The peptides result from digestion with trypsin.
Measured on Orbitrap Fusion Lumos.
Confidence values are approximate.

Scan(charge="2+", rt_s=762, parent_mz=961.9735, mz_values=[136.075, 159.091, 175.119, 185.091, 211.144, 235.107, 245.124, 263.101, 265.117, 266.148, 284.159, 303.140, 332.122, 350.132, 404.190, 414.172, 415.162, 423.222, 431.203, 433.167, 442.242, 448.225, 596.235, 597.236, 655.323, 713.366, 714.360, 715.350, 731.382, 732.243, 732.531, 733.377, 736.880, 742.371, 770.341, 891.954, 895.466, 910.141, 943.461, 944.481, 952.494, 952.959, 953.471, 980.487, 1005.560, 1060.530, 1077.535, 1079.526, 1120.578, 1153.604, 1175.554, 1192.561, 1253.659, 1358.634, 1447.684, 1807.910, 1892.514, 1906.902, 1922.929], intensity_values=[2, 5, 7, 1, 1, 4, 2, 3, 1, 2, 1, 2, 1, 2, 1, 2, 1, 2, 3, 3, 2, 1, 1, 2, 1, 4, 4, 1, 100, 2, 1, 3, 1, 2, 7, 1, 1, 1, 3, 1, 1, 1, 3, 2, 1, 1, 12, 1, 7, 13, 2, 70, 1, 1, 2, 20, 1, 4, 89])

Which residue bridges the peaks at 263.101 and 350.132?
Subtraction gives 87.031, which matches the residue mass of serine (S) (87.032).

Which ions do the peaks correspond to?
* 136.075 = Y immonium
* 159.091 = W immonium
* 175.119 = y1
* 185.091 = internal-PS
* 211.144 = internal-PL
* 235.107 = a2
* 245.124 = y2-NH3
* 263.101 = b2
* 265.117 = internal-TY
* 266.148 = internal-PSV-H2O
* 284.159 = internal-PSV
* 332.122 = b3-H2O
* 350.132 = b3
* 423.222 = internal-PLPD
* 431.203 = y3-NH3
* 433.167 = b4-H2O
* 448.225 = y3
* 596.235 = b5-H2O
* 713.366 = y6-H2O
* 714.360 = y6-NH3
* 731.382 = y6
* 736.880 = y12++
* 770.341 = b6
* 895.466 = y15-H2O++
* 943.461 = y8
* 952.959 = prec-H2O++
* 953.471 = prec-NH3++
* 980.487 = b8
* 1060.530 = b9-NH3
* 1077.535 = b9
* 1153.604 = y10
* 1175.554 = b10-NH3
* 1192.561 = b10
* 1358.634 = b12-H2O
* 1807.910 = y15
* 1922.929 = prec

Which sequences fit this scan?
DFSTYRPLPDPSVWSR (0.99)

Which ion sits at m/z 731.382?
At m/z 731.382: y6, corresponding to the last 6 residues (PSVWSR), charge 1+.

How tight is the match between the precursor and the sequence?
Error in ppm: +0.1 (calculated m/z 961.9734).